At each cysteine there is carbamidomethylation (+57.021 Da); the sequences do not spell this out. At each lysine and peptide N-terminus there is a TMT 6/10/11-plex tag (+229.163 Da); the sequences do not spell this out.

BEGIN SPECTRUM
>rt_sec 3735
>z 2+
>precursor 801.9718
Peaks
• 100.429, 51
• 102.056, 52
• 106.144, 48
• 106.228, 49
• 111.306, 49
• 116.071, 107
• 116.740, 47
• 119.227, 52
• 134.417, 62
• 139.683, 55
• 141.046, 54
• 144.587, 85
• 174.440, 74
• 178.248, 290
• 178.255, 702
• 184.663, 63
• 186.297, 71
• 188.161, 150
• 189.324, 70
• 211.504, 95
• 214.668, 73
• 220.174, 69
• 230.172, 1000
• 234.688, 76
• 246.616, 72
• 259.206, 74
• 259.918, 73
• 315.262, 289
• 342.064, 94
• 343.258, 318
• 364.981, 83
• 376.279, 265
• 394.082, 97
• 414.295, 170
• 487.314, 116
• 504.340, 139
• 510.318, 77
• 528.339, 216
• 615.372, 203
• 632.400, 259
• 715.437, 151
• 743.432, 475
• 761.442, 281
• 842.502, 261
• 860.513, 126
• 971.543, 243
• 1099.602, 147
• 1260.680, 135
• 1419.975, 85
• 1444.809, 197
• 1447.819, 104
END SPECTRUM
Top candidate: LANSQVEQQK [firm, 99%]
Modifications: only the fixed ones | Precursor mass error: +9.2 ppm | Bond coverage: 9 of 9 | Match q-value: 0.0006 | Protein's organism: Desulfitobacterium hafniense | Neutral mass: 1601.929 Da | Residues whose order the peaks leave open: none
Assignments: 376.279 is y1 | 504.340 is y2 | 632.400 is y3 | 761.442 is y4 | 860.513 is y5 | 1260.680 is y9 | 343.258 is b1 | 414.295 is b2 | 528.339 is b3 | 615.372 is b4 | 743.432 is b5 | 842.502 is b6 | 971.543 is b7 | 1099.602 is b8 | 487.314 is y2-NH3 | 315.262 is a1 | 715.437 is a5 | 102.056 is Imm-E | 230.172 is whole tag

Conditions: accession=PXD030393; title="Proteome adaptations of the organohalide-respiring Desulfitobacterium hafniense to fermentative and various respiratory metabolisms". Sample organism: Desulfitobacterium hafniense DCB-2. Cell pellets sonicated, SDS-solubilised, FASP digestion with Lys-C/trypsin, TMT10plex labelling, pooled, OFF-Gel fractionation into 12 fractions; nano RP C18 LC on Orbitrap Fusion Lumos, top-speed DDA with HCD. Recorded for this sample: strain: DCB-2; material: cells; extract: OFF-Gel peptide fraction; fraction: 06. Protease used: trypsin. Spectra were recorded on Orbitrap Fusion Lumos using HCD fragmentation.